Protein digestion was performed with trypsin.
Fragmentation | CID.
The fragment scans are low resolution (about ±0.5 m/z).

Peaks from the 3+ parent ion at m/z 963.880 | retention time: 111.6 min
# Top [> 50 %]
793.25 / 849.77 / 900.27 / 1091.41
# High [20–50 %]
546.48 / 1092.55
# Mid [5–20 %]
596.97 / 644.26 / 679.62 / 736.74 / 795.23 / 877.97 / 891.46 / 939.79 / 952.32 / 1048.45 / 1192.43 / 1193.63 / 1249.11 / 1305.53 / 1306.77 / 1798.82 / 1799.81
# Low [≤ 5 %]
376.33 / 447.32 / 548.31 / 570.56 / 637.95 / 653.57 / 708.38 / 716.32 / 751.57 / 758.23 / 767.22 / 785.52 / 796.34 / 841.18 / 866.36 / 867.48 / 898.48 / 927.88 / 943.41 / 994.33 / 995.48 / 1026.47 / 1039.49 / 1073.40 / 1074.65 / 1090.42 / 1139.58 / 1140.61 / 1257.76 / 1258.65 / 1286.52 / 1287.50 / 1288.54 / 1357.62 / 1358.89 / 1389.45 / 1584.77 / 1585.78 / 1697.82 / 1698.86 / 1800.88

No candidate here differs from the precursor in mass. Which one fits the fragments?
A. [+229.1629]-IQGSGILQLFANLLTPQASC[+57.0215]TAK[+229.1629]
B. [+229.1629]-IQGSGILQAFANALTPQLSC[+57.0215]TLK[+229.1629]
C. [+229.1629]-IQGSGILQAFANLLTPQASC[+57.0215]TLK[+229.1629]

Choose A, [+229.1629]-IQGSGILQLFANLLTPQASC[+57.0215]TAK[+229.1629]. Matches (b and y ions) = 23 for A, 5 for B and 4 for C.

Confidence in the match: very high, 99%
Matched peaks: 548.31 (y_3), 708.38 (y_4), 795.23 (y_5), 866.36 (y_6), 994.33 (y_7), 1091.41 (y_8), 546.48 (y_8++), 1192.43 (y_9), 1305.53 (y_10), 898.48 (b_7), 1026.47 (b_8), 1139.58 (b_9), 1357.62 (b_11), 1584.77 (b_13), 1697.82 (b_14), 849.77 (b_14++), 1798.82 (b_15), 900.27 (b_15++), 1048.45 (b_18++), 1257.76 (b_22++), 1073.40 (y_8-H2O), 1287.50 (y_10-H2O), 1585.78 (y_13-H2O), 793.25 (b_13++ or y_13-H2O++), 891.46 (b_15-H2O++ or b_15-NH3++), 796.34 (y_5 M+1), 867.48 (y_6 M+1), 995.48 (y_7 M+1), 1092.55 (y_8 M+1), 1140.61 (b_9 M+1), 1799.81 (b_15 M+1)